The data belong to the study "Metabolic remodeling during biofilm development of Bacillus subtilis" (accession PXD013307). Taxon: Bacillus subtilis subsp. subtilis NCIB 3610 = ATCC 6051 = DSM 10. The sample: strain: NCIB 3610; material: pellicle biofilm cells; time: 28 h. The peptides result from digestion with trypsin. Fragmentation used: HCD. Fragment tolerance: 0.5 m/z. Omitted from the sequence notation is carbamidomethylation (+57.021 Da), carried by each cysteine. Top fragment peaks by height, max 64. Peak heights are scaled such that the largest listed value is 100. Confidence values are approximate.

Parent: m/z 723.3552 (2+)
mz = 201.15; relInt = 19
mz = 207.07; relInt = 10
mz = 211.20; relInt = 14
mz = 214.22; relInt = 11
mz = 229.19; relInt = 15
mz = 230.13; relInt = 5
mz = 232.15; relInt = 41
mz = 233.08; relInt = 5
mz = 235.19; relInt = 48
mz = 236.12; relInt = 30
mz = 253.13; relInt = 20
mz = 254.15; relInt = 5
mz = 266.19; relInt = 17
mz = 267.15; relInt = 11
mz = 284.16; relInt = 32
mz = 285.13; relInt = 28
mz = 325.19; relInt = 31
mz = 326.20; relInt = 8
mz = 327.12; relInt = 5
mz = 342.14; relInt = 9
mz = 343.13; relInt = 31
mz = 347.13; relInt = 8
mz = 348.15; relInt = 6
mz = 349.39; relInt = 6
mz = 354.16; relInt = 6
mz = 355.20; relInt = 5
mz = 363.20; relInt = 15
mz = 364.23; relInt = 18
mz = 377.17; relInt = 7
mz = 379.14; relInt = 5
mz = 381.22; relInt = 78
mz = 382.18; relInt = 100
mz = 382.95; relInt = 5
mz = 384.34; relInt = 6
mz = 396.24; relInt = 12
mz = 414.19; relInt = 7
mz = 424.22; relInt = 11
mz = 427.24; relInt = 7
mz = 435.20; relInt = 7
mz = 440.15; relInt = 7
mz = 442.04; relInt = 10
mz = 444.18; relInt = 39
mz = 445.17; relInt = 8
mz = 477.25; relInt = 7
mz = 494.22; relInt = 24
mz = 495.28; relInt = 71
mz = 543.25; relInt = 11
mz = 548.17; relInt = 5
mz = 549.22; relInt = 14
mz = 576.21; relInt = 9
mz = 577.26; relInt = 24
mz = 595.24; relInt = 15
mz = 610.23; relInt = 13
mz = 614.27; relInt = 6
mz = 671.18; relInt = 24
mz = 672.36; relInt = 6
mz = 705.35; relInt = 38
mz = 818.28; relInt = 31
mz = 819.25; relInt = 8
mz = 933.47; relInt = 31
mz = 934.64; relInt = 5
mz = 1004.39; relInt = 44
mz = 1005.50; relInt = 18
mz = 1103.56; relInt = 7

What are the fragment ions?
232.15 -> y2, 347.13 -> y3, 444.18 -> y4, 543.25 -> y5, 614.27 -> y6, 671.18 -> y7, 818.28 -> y8, 933.47 -> y9, 1004.39 -> y10, 1103.56 -> y11, 229.19 -> b2, 343.13 -> b3, 442.04 -> b4, 214.22 -> y2-18, 427.24 -> y4-17, 211.20 -> b2-18, 325.19 -> b3-18, 424.22 -> b4-18, 495.28 -> b5-18, 610.23 -> b6-18, 201.15 -> a2, 414.19 -> a4, 445.17 -> y4 M+1, 672.36 -> y7 M+1, 819.25 -> y8 M+1, 934.64 -> y9 M+1, 1005.50 -> y10 M+1

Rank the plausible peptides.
{"EVNVADFGAVPDGR": 0.99}

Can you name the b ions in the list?
b2, b3 and b4.

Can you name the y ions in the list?
y2, y3, y4, y5, y6, y7, y8, y9, y10 and y11.

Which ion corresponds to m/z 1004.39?
That peak, m/z 1004.39, is y10: the last 10 residues (ADFGAVPDGR), charge 1+.

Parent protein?
Putative phage-related protein YobO (yobO, O34433), residues 81 to 94.